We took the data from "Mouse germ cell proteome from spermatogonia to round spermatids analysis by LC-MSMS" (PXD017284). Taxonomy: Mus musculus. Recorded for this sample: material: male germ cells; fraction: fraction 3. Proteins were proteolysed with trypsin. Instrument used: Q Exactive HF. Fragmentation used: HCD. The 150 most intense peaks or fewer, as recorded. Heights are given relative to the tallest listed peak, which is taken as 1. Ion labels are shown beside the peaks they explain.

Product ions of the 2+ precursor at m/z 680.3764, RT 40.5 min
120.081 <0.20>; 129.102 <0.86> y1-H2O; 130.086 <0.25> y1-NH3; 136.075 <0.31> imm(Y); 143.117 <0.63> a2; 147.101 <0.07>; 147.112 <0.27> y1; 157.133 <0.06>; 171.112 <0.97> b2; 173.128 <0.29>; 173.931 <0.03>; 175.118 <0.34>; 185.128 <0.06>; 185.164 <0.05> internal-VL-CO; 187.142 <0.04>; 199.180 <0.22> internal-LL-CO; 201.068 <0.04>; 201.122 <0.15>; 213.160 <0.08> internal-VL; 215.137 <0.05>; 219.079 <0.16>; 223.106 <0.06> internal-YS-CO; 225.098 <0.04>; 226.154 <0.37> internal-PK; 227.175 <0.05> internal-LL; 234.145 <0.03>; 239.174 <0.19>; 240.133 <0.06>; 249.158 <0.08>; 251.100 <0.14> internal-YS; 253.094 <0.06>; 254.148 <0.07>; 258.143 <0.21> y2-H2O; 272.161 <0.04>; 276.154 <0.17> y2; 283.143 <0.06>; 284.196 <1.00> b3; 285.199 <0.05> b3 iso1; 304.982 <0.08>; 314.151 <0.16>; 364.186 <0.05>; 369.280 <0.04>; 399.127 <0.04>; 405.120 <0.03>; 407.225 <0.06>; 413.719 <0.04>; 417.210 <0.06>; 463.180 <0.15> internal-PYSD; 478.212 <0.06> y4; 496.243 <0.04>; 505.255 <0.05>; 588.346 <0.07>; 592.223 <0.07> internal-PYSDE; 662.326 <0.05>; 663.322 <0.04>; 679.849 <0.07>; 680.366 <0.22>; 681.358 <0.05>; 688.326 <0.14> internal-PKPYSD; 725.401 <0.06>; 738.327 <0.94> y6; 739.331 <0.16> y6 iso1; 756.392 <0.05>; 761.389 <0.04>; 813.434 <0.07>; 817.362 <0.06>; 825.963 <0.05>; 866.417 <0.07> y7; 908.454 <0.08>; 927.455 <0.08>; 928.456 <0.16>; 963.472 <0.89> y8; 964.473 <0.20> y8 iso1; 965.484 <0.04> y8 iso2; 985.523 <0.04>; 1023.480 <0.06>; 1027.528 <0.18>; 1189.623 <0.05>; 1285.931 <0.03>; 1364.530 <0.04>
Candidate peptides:
#1 AVLLPKPYSDEK - 99%
PTMs: none
Elemental formula: C63H102N14O19
Calculated monoisotopic mass: 1358.7446 Da
Backbone bonds with an ion: 8 of 11
Precursor neutral mass: 1358.738 Da
Order not shown by the fragments: A1-V2, P7-Y8, S9-D10